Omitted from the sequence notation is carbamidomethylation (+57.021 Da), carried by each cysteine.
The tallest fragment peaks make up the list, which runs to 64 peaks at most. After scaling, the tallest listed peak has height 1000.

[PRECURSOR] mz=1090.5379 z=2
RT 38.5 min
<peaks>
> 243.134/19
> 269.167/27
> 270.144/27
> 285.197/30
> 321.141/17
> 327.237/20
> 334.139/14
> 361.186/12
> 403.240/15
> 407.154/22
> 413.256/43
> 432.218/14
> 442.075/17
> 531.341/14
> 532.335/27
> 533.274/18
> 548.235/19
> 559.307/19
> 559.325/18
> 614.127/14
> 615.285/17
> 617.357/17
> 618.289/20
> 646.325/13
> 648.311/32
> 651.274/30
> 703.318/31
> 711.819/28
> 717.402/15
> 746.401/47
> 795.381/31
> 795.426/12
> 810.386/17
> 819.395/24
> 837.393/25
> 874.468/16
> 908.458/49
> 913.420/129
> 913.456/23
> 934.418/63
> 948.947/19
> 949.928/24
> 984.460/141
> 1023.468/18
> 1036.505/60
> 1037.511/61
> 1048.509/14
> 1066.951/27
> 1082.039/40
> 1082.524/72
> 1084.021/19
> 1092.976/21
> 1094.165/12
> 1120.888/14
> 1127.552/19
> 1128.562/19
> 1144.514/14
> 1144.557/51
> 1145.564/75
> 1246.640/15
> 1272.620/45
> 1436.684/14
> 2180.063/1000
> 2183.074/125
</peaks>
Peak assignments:
* 361.186 = y3 +DAR
* 432.218 = y4 +A
* 533.274 = y5 +T
* 819.395 = y8 +TAN
* 934.418 = y9 +D
* 1144.557 = y11 +PL
* 1272.620 = y12 +Q
* 913.420 = y17++
* 948.947 = y18++ +A
* 984.460 = y19++ +A
* 559.325 = b6
* 908.458 = b9 +GEY
* 1036.505 = b10 +Q
* 1246.640 = b12 +PL
* 1127.552 = y11-NH3
* 1082.039 = p-NH3++
* 2180.063 = p
* 334.139 = internal FGE
* 1037.511 = b10 isotope
* 1128.562 = y11-NH3 isotope
Assignment: LVAAGFGEYQPLDTANTADAR - 0.99
Modified residues: none; Theoretical neutral mass: 2179.0546 Da; Mass error: +3.1 ppm; Intensity explained: 61%; Source protein: OmpA family protein (BruAb1_1699, Q57BG6); Taxon: Brucella abortus; Measured neutral mass: 2179.061 Da

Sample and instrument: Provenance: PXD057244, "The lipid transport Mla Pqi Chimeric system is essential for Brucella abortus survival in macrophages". Source species: Brucella abortus. Cells lysed with DDM buffer and sonicated; avidin blocking; MpcA-StrepTag affinity purification on MagStrep XT beads; FASP tryptic digestion; LC-MS/MS on a timsTOF Pro. The sample: material: cell lysate; extract: Strep-tag affinity pull-down of MpcA (MagStrep XT beads). The digesting enzyme was trypsin. MS used: timsTOF Pro.